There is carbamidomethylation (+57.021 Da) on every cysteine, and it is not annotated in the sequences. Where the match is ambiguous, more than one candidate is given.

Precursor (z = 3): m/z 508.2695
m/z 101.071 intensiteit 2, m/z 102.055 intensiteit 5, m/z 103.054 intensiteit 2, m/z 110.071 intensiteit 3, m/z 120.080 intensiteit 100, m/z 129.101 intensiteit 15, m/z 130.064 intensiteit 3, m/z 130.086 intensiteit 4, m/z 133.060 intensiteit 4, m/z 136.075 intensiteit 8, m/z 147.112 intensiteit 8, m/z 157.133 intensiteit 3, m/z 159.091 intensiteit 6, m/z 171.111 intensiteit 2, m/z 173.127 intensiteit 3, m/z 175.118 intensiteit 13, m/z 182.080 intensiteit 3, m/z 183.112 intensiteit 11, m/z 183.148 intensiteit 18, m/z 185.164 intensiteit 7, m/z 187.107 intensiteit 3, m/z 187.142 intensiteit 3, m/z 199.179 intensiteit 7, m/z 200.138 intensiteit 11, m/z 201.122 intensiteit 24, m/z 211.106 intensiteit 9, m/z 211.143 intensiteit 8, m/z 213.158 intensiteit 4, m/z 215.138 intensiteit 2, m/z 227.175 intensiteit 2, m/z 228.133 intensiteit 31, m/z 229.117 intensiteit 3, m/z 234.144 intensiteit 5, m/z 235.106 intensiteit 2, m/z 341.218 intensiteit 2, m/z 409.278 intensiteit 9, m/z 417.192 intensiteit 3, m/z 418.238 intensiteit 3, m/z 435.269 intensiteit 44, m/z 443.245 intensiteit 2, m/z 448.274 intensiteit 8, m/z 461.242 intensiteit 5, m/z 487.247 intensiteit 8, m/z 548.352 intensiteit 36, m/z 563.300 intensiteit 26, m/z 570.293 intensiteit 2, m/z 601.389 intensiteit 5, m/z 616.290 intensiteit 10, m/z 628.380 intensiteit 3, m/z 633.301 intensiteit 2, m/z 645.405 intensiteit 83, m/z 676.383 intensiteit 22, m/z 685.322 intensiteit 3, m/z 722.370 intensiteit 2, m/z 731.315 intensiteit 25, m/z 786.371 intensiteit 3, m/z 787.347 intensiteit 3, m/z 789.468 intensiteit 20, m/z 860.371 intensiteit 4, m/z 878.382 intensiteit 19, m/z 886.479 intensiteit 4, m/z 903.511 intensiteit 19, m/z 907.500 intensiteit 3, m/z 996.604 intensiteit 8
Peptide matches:
* KAESAEDFPILFR (confidence 99%)
PTMs: none; Elemental formula: C70H107N17O21; Theoretical neutral mass: 1521.7827 Da; Error: +2.6 ppm; Intensity explained: 57%; Bond coverage: 8 of 12; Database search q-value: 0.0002; Protein match: Acetyl-CoA carboxylase 2 (ACACB, O00763); Taxon: Homo sapiens; Observed mass: 1521.787 Da
Peak annotations: 102.055 imm E | 120.080 imm F | 175.118 y1 | 183.112 b2-NH3 | 183.148 int PI-CO | 199.179 int IL-CO | 200.138 b2 | 211.143 int PI | 227.175 int IL | 418.238 y3-NH3 | 435.269 y3 | 487.247 b5 | 548.352 y4 | 616.290 b6 | 628.380 y5-NH3 | 645.405 y5 | 731.315 b7 | 860.371 b8-H2O | 878.382 b8 | 907.500 y7

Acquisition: The sample under study is from Homo sapiens. Cleavage enzyme: trypsin. MS used: Q Exactive. Fragments with a clear isotope pattern were recalculated as singly charged ions.